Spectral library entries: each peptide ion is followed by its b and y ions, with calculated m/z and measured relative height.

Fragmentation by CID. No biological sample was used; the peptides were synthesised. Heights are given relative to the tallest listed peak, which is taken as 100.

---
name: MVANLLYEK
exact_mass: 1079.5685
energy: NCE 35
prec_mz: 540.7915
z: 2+
m_z: [231.116, 276.155, 302.153, 333.197, 390.219, 416.196, 425.737, 439.219, 475.271, 529.280, 552.303, 642.364, 665.387, 779.430, 805.428, 850.467, 934.470, 949.535]
rel_int: [24, 3, 6, 1, 1, 2, 1, 20, 2, 5, 14, 8, 6, 14, 4, 100, 62, 9]
ann: ["b2", "y2", "b3", "y5^2", "y6^2", "b4", "y7^2", "y3", "y8^2", "b5", "y4", "b6", "y5", "y6", "b7", "y7", "b8", "y8"]

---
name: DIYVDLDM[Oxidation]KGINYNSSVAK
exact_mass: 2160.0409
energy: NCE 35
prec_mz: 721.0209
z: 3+
m_z: [218.150, 229.118, 317.218, 384.698, 392.182, 404.250, 441.719, 491.250, 491.282, 498.261, 526.772, 555.263, 583.774, 590.820, 605.325, 606.277, 697.337, 768.389, 778.393, 778.869, 834.388, 835.906, 882.432, 922.922, 981.423, 995.516, 1023.514, 1052.537, 1109.518, 1166.540, 1180.632, 1279.624, 1393.667]
rel_int: [6, 6, 10, 2, 23, 5, 7, 26, 26, 4, 4, 3, 17, 9, 20, 21, 19, 25, 16, 41, 1, 100, 63, 2, 2, 4, 1, 3, 1, 31, 1, 5, 1]
ann: ["y2", "b2", "y3", "y7^2", "b3", "y4", "y8^2", "b4", "y5", "y9^2", "y10^2", "b9^2", "b10^2", "y11^2", "y6", "b5", "b12^2", "y7", "y14^2", "b13^2", "b7", "y15^2", "y8", "b16^2", "b8", "y9", "y18^2", "y10", "b9", "b10", "y11", "b11", "b12"]

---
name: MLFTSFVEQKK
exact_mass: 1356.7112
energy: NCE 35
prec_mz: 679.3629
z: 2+
m_z: [245.132, 275.208, 316.192, 392.200, 403.266, 433.243, 483.766, 493.248, 532.309, 557.301, 580.280, 606.310, 613.843, 631.377, 727.348, 778.446, 826.417, 865.478, 955.459, 966.525, 1083.518, 1113.594, 1211.613, 1226.678]
rel_int: [12, 3, 2, 10, 8, 7, 7, 7, 18, 100, 5, 2, 23, 20, 2, 27, 4, 42, 3, 48, 3, 49, 6, 4]
ann: ["b2", "y2", "y5^2", "b3", "y3", "y7^2", "y8^2", "b4", "y4", "y9^2", "b5", "b10^2", "y10^2", "y5", "b6", "y6", "b7", "y7", "b8", "y8", "b9", "y9", "b10", "y10"]

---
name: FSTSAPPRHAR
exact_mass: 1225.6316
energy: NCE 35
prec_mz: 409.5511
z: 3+
m_z: [175.119, 235.108, 246.156, 270.162, 318.688, 336.155, 367.214, 383.215, 402.733, 423.187, 446.249, 494.225, 496.773, 526.767, 539.316, 540.289, 688.330, 844.431]
rel_int: [1, 20, 1, 1, 1, 1, 15, 1, 8, 1, 24, 1, 100, 1, 1, 20, 1, 1]
ann: ["y1", "b2", "y2", "y4^2", "y5^2", "b3", "y6^2", "y3", "y7^2", "b4", "y8^2", "b5", "y9^2", "b10^2", "y4", "y10^2", "b7", "b8"]

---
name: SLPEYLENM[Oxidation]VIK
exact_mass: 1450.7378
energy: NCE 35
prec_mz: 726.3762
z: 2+
m_z: [260.197, 298.176, 359.265, 375.197, 427.219, 431.739, 506.301, 513.270, 590.282, 620.344, 682.860, 703.366, 749.386, 832.409, 862.470, 946.452, 1025.534, 1093.487, 1154.576, 1192.555, 1251.629, 1305.640]
rel_int: [12, 3, 12, 1, 8, 1, 15, 3, 23, 56, 4, 41, 100, 20, 76, 8, 79, 13, 13, 28, 52, 68]
ann: ["y2", "b3", "y3", "y6^2", "b4", "y7^2", "y4", "y8^2", "b5", "y5", "y11^2", "b6", "y6", "b7", "y7", "b8", "y8", "b9", "y9", "b10", "y10", "b11"]

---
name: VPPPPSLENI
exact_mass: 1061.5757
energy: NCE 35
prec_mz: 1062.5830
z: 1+
m_z: [375.187, 391.234, 488.271, 488.287, 575.304, 575.319, 672.356, 688.403, 769.409, 817.445, 866.462, 931.488, 963.515]
rel_int: [1, 1, 1, 1, 1, 1, 4, 3, 12, 4, 100, 3, 28]
ann: ["y3", "b4", "y4", "b5", "y5", "b6", "y6", "b7", "y7", "b8", "y8", "b9", "y9"]

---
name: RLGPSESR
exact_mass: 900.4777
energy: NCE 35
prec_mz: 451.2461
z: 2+
m_z: [175.119, 239.616, 256.153, 262.151, 270.192, 288.143, 320.674, 327.214, 364.190, 373.196, 391.194, 424.267, 478.226, 511.299, 575.278, 632.300, 640.341, 727.373, 745.384]
rel_int: [5, 1, 1, 1, 1, 1, 1, 1, 2, 100, 1, 2, 1, 1, 1, 1, 1, 4, 2]
ann: ["y1", "y4^2", "b5^2", "y2", "b2", "y5^2", "b6^2", "b3", "b7^2", "y7^2", "y3", "b4", "y4", "b5", "y5", "y6", "b6", "b7", "y7"]

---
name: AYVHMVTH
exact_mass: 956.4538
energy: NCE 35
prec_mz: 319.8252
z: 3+
m_z: [129.066, 156.077, 235.108, 236.121, 244.120, 257.124, 312.650, 334.176, 351.176, 356.193, 362.184, 401.699, 443.716, 471.235, 487.233, 602.276, 624.292, 701.344]
rel_int: [1, 3, 15, 3, 2, 1, 4, 1, 1, 2, 100, 1, 29, 1, 4, 1, 1, 1]
ann: ["y2^2", "y1", "b2", "b4^2", "y4^2", "y2", "y5^2", "b3", "b6^2", "y3", "y6^2", "b7^2", "y7^2", "b4", "y4", "b5", "y5", "b6"]

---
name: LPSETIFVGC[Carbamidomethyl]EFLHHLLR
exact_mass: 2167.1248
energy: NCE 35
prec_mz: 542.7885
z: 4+
m_z: [175.119, 201.147, 211.144, 269.677, 288.203, 298.176, 312.524, 338.206, 355.538, 394.748, 401.287, 408.882, 427.889, 460.912, 468.282, 509.934, 528.266, 532.804, 538.346, 547.629, 581.312, 612.819, 624.326, 641.330, 641.350, 653.337, 665.345, 675.405, 685.688, 690.864, 764.398, 788.419, 788.489, 820.940, 871.464, 887.487, 935.557, 935.985, 940.972, 944.509, 1104.539]
rel_int: [1, 1, 2, 1, 1, 1, 1, 1, 1, 3, 1, 3, 16, 19, 2, 25, 5, 7, 1, 1, 2, 18, 1, 100, 100, 11, 1, 2, 27, 27, 19, 20, 20, 1, 2, 2, 1, 1, 1, 1, 1]
ann: ["y1", "y3^2", "b2", "y4^2", "y2", "b3", "y7^3", "y5^2", "y8^3", "y6^2", "y3", "y9^3", "y10^3", "y11^3", "y7^2", "y12^3", "b5", "y8^2", "y4", "y13^3", "y14^3", "y9^2", "y15^3", "y10^2", "b6", "y16^3", "b17^3", "y5", "y17^3", "y11^2", "y12^2", "b7", "y6", "y13^2", "y14^2", "b8", "y7", "y15^2", "b16^2", "b9", "b10"]

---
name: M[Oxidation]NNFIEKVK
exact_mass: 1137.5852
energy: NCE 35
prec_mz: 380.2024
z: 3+
m_z: [147.113, 187.642, 246.181, 252.163, 262.086, 308.705, 374.276, 382.239, 439.261, 447.213, 496.282, 496.747, 503.319, 523.197, 616.403, 636.281, 763.471, 765.324, 877.514]
rel_int: [13, 9, 10, 14, 16, 18, 80, 3, 24, 100, 46, 46, 68, 34, 7, 3, 1, 2, 1]
ann: ["y1", "y3^2", "y2", "y4^2", "b2", "y5^2", "y3", "y6^2", "y7^2", "b7^2", "y8^2", "b8^2", "y4", "b4", "y5", "b5", "y6", "b6", "y7"]

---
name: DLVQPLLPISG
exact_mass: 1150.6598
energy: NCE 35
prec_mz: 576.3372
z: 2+
m_z: [163.071, 229.118, 276.155, 328.187, 373.208, 456.245, 486.292, 553.298, 599.376, 666.382, 696.429, 779.466, 824.488, 876.519, 923.556, 989.603, 1036.640, 1076.635]
rel_int: [1, 5, 1, 12, 71, 16, 15, 3, 1, 12, 42, 100, 6, 1, 1, 13, 1, 1]
ann: ["y2", "b2", "y3", "b3", "y4", "b4", "y5", "b5", "y6", "b6", "y7", "b7", "y8", "b8", "y9", "b9", "y10", "b10"]

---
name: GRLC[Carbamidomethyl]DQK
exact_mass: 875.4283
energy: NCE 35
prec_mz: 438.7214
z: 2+
m_z: [147.113, 214.130, 244.126, 275.171, 327.214, 332.160, 365.669, 390.198, 410.211, 487.245, 602.271, 663.313, 730.330, 819.414]
rel_int: [5, 5, 100, 1, 1, 7, 2, 1, 91, 1, 1, 13, 1, 4]
ann: ["y1", "b2", "b4^2", "y2", "b3", "y5^2", "b6^2", "y3", "y6^2", "b4", "b5", "y5", "b6", "y6"]